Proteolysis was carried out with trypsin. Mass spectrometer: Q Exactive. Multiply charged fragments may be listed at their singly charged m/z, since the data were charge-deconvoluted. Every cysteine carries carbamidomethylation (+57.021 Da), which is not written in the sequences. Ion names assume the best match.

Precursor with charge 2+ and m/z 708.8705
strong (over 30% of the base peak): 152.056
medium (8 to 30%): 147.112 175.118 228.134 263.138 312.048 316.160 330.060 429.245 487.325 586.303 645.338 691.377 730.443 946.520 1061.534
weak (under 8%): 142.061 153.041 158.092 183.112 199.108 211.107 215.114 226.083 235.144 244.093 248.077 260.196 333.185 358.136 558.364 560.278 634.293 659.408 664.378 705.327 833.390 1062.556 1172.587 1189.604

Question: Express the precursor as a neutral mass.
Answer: 1415.726 Da = 2 × (m/z − 1.00728).

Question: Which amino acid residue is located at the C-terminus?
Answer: The residue is lysine (K).

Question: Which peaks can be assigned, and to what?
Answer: 147.11 -> y1 +K, 260.20 -> y2 +L, 487.33 -> y5 +GGI, 558.36 -> y6 +A, 659.41 -> y7 +T, 730.44 -> y8 +A, 946.52 -> y10 +SQ[+0.9840], 1061.53 -> y11 +D, 1189.60 -> y12 +Q, 228.13 -> b2 +LN, 1172.59 -> y12-NH3, 586.30 -> y12-H2O++, 211.11 -> b2-NH3, 358.14 -> internal NQD

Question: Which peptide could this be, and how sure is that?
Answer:
1. LNQDSQ[+0.9840]ATAGGILK 98%

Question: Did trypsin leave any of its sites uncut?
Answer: None present.

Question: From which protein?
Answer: Phosphate carrier protein, mitochondrial (F01G4.6, P40614), residues 269 to 282 (shared; other genes: 1).

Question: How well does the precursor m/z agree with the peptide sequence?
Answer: The error is +0.6 ppm, given a calculated m/z of 708.8701.